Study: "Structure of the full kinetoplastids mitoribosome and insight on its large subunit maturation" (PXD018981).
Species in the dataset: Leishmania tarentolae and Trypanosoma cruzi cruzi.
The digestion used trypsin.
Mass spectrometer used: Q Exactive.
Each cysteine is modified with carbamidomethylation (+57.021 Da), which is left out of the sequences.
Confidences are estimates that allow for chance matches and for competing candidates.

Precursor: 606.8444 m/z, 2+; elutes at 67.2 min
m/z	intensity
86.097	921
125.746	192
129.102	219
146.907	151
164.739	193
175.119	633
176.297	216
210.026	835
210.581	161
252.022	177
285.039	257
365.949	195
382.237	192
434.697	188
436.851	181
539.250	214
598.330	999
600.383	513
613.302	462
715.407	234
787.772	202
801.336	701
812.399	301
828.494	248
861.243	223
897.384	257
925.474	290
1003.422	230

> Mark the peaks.
86.097 L/I immonium, 175.119 y1, 598.330 precursor-NH3++, 600.383 y5, 613.302 b5, 715.407 y6, 812.399 b7, 828.494 y7, 925.474 b8

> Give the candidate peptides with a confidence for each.
NNRLDAQLLR
How sure: very high, 99%

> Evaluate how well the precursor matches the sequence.
Calc. m/z 606.8440, error +0.6 ppm.

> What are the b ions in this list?
b5, b7 and b8.

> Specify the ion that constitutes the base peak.
For m/z 598.330, the assignment is precursor-NH3++: the whole peptide after loss of ammonia.

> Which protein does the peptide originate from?
Uncharacterized protein (C4B63_34g1250c, A0A2V2VCY1, Trypanosoma cruzi), residues 89 to 98 (not unique: other genes encoding it, 1).